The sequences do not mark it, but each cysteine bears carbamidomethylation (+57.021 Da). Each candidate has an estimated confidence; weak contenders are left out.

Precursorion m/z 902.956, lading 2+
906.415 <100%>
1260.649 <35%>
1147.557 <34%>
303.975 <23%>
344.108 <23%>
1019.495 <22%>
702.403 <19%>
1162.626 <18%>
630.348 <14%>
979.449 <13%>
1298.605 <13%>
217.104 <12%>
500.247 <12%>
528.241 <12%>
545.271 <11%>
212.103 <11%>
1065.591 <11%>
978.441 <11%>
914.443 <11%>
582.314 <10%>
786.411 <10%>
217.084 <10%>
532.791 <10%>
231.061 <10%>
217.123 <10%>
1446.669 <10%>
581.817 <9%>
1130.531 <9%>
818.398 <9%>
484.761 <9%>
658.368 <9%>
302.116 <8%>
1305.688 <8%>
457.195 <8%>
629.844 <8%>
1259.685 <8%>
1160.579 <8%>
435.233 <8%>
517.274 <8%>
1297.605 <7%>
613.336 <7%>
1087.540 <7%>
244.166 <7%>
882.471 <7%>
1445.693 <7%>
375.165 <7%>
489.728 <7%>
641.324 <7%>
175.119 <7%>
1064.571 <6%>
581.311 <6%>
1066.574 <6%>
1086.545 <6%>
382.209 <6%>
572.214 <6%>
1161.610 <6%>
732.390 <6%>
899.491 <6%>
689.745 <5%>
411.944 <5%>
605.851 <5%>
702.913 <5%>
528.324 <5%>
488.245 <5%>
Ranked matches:
  LGPNYLQIPVN(+0.98)CPYR (90%)
Mods: deamidation on N11
Theoretical neutral mass: 1803.8978 Da
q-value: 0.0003
From protein: Catalase (CAT, P00432)
Species: Bos taurus
Measured neutral mass: 1803.897 Da
Order not shown by the fragments: L1-N4, P9-C12, P13-Y14
Fragment annotation:
175.119: y1
375.165: int. PNY
382.209: b4
435.233: y3
517.274: a5
528.241: b5-NH3
545.271: b5
641.324: b6-NH3
786.411: b7
882.471: b8-NH3
899.491: b8
906.415: y7
1019.495: y8
1130.531: y9-NH3
1147.557: y9
1260.649: y10

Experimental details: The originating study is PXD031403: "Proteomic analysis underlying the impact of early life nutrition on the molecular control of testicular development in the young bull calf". The sample was sourced from Bos taurus. Experimental condition: material: testes parenchyma. Cleaved with trypsin. The peptide ions were fragmented by HCD; the mass spectrometer was Q Exactive.